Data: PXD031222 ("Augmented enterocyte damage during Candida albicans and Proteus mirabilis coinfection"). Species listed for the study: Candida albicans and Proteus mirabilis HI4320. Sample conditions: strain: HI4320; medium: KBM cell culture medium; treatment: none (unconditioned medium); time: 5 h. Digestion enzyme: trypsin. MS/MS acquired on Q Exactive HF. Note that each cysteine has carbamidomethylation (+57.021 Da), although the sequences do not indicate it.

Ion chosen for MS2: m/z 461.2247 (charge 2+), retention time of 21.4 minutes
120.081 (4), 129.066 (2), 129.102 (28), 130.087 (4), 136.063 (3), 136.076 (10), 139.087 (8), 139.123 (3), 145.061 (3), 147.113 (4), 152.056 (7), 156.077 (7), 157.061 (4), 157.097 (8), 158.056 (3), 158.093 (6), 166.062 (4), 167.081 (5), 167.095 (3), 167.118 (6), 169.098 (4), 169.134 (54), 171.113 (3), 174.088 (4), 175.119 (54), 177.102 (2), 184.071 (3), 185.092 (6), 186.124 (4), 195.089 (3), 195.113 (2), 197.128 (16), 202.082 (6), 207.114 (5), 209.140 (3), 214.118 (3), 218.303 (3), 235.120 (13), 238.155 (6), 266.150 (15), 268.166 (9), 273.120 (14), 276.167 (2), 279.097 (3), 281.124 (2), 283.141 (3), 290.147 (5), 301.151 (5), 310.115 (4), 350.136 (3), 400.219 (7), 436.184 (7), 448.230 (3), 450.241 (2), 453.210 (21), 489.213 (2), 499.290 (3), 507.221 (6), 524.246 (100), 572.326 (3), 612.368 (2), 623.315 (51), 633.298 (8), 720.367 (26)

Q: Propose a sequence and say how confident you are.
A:
1) GGSPVAYDR | 99%

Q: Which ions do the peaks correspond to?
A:
136.076: imm(Y)
145.061: int GS
157.097: int SP-CO
158.093: y1-NH3
167.081: int SP-H2O
169.134: int PV-CO
171.113: int VA
174.088: a3
175.119: y1
184.071: b3-H2O
185.092: int SP
197.128: int PV
202.082: b3
268.166: int PVA
273.120: y2-NH3
279.097: int YD
281.124: b4-H2O
290.147: y2
350.136: int AYD
436.184: y3-NH3
453.210: y3
507.221: y4-NH3
524.246: y4
623.315: y5
720.367: y6

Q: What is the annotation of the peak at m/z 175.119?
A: The peak at m/z 175.119 belongs to y1, i.e. the last residue (R), charge 1+.

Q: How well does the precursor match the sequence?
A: Using the theoretical m/z of 461.2249, one obtains an error of -0.4 ppm.